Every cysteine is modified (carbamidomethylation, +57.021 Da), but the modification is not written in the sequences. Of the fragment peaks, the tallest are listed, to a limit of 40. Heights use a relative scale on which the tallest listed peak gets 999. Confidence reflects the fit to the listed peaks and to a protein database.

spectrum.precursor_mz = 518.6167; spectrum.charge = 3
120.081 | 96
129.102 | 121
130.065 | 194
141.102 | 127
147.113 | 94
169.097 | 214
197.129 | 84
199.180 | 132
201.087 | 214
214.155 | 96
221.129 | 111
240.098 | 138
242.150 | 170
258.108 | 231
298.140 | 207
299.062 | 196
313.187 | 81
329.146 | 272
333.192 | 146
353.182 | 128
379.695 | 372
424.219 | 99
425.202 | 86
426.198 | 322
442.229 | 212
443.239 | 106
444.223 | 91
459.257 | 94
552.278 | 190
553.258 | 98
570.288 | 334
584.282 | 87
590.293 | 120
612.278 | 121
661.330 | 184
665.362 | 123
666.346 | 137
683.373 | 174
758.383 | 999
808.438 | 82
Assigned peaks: 129.102 y1-H2O, 141.102 internal PA-CO, 147.113 y1, 169.097 internal PA, 201.087 internal AE, 214.155 a2, 240.098 internal EQ-H2O, 242.150 b2, 258.108 internal EQ, 298.140 internal PAE, 313.187 b3, 329.146 internal AEQ, 333.192 y2, 379.695 y6++, 424.219 b4-H2O, 425.202 b4-NH3, 426.198 internal PAEQ, 442.229 b4, 443.239 y3-H2O, 444.223 y3-NH3, 552.278 b5-H2O, 553.258 b5-NH3, 570.288 b5, 590.293 y4, 612.278 internal PAEQW, 661.330 y5, 665.362 b6-H2O, 666.346 b6-NH3, 683.373 b6, 758.383 y6
Peptide: QLAEQLLPAEQWK (99%)
Monoisotopic mass: 1552.8249 Da; Precursor error: +2.1 ppm; Explained intensity: 83%; Bond coverage: 10 of 12; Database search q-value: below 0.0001; Protein's organism: Aliivibrio salmonicida; Precursor neutral mass: 1552.828 Da; Order taken from the database: Q1-L2, E10-Q11

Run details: The biological source of the sample is Aliivibrio salmonicida LFI1238. Protease: trypsin. Data were collected with HCD fragmentation on Q Exactive.